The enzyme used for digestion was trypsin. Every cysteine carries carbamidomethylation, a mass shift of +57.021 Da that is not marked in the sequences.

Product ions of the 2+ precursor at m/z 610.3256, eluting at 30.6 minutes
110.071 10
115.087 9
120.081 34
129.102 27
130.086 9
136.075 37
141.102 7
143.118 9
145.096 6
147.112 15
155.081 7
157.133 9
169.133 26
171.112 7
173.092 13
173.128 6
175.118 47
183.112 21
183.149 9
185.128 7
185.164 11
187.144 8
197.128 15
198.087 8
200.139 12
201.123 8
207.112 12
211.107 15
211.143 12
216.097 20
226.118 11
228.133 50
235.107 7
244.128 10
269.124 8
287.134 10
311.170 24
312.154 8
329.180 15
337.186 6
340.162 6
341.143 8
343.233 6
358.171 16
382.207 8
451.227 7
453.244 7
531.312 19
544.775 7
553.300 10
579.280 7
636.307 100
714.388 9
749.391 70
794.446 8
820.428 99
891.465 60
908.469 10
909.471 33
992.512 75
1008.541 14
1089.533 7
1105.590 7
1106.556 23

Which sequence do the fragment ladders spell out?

The precursor appears at m/z 610.3256 with charge 2+; its neutral mass is 1218.637 Da.

Reading the y ions from the C-terminus, with water plus a proton (19.018) as the start:
y1 175.118: +156.100 = R
y3 451.227: +276.109 = a mass that would fit E + F
y5 636.307: +185.080 = a mass that would fit A + N, or G + Q
y6 749.391: +113.084 = L/I
y7 820.428: +71.037 = A
y8 891.465: +71.037 = A
y9 992.512: +101.047 = T
y10 1106.556: +114.044 = N
The gap from the last y ion to the whole peptide (MH+) is 113.09, which corresponds to L/I

The b series is read from the N-terminus and starts from a proton (1.007):
b2 228.133: +227.126 = a mass that would fit A + R, or L/I + N, or Q + V
b3 329.180: +101.047 = T

Result: LNTAAL[185.080][276.109]R, incomplete where a mass is shown. Any L could be I.

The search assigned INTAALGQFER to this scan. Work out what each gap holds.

185.080 = GQ (calculated 185.080)
276.109 = FE (calculated 276.111)
The peptide's calculated mass is 1218.636 Da.

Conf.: secure, 99%
Fragment assignments: {"Imm-F": 120.081, "int LG-CO": 143.118, "int TA-CO": 145.096, "int TA-H2O": 155.081, "int AL-CO": 157.133, "int LG": 171.112, "int TA": 173.092, "y1": 175.118, "int AL": 185.128, "int NT-H2O": 198.087, "a2": 200.139, "b2-NH3": 211.107, "int NT": 216.097, "int TAA-H2O": 226.118, "b2": 228.133, "int TAA": 244.128, "y2-NH3": 287.134, "b3-H2O": 311.170, "b3-NH3": 312.154, "b3": 329.180, "int NTAA": 358.171, "b4-H2O": 382.207, "y3": 451.227, "b5-H2O": 453.244, "y10-H2O++": 544.775, "y5": 636.307, "y6": 749.391, "y7": 820.428, "y8": 891.465, "y9": 992.512, "y10-NH3": 1089.533, "y10": 1106.556}